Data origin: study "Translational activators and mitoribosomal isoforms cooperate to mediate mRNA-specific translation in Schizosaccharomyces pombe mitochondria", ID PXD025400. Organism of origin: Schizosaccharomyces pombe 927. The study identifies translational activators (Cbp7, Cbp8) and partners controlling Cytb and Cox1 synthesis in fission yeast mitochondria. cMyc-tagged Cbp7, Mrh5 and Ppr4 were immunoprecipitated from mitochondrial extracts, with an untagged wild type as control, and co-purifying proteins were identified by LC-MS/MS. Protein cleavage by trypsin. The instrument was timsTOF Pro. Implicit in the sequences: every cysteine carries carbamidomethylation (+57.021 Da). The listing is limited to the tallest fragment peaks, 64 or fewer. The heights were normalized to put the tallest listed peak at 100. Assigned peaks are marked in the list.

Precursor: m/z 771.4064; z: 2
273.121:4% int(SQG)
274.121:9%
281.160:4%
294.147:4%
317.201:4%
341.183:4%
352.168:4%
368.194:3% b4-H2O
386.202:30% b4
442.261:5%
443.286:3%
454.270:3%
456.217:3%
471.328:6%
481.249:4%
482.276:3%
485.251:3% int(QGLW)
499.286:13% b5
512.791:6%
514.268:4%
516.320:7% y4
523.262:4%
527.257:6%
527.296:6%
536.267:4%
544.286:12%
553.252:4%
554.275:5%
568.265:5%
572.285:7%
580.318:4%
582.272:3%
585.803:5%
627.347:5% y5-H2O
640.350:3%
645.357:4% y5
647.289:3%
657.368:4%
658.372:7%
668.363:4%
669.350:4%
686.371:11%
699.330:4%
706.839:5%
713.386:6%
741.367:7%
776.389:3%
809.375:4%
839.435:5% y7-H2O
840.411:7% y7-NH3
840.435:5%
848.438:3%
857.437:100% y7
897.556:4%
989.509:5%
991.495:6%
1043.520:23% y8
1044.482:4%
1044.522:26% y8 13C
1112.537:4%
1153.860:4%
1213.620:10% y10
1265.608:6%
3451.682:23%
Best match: ISQGLWPDEIVER
Assignment confidence: confident, 99%
Chemical formula: C69H108N18O22
Explained intensity: 48%
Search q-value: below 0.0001
Protein match: Dolichyl-diphosphooligosaccharide--protein glycosyltransferase subunit stt3 (stt3, O94335)
Residues: 627-639
Taxon: Schizosaccharomyces pombe
Measured neutral mass: 1540.798 Da